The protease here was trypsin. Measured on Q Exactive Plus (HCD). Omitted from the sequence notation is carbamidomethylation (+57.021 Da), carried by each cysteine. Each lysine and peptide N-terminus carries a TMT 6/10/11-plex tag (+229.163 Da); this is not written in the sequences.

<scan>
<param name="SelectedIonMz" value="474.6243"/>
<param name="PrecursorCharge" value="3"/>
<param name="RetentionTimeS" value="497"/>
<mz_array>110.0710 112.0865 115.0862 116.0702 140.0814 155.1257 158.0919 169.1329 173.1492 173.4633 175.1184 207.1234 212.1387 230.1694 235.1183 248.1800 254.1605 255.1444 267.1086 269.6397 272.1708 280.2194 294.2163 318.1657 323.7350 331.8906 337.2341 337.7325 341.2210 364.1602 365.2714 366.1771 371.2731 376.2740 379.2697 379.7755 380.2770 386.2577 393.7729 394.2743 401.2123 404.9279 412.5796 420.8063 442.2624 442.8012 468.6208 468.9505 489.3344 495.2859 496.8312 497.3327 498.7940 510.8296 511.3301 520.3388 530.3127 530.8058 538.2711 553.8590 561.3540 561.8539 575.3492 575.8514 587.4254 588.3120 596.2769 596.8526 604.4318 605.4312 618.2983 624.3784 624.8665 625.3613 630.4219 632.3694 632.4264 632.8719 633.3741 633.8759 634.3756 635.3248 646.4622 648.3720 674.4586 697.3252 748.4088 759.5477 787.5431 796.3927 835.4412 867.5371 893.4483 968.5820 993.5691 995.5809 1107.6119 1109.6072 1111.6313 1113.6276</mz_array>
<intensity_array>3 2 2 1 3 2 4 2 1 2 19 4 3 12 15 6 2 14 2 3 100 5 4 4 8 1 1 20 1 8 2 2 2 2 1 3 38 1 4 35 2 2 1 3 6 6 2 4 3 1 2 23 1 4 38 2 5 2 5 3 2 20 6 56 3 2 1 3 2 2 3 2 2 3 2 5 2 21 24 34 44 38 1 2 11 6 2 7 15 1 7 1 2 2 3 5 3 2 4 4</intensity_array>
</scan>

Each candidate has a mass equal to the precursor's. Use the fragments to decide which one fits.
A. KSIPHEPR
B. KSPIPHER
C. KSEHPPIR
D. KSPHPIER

A

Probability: 99%
Matched peaks: 110.0710 (imm. H); 112.0865 (imm. R-NH3); 158.0919 (y(1)-NH3); 175.1184 (y(1)); 207.1234 (int. PH-CO); 230.1694 (tag ion); 235.1183 (int. PH); 254.1605 (y(2)-H2O); 255.1444 (y(2)-NH3); 267.1086 (int. HE); 269.6397 (y(4) 2+); 272.1708 (y(2)); 294.2163 (b(1) 2+); 318.1657 (y(5) 2+); 337.7325 (b(2) 2+); 364.1602 (int. PHE); 394.2743 (b(3) 2+); 401.2123 (y(3)); 442.8012 (b(4) 2+); 468.6208 (parent-H2O 3+); 468.9505 (parent-NH3 3+); 511.3301 (b(5) 2+); 538.2711 (y(4)); 575.8514 (b(6) 2+); 587.4254 (b(1)); 618.2983 (y(5)-NH3); 624.3784 (b(7) 2+); 635.3248 (y(5)); 646.4622 (a(2)); 674.4586 (b(2)); 748.4088 (y(6)); 759.5477 (a(3)); 787.5431 (b(3)); 835.4412 (y(7))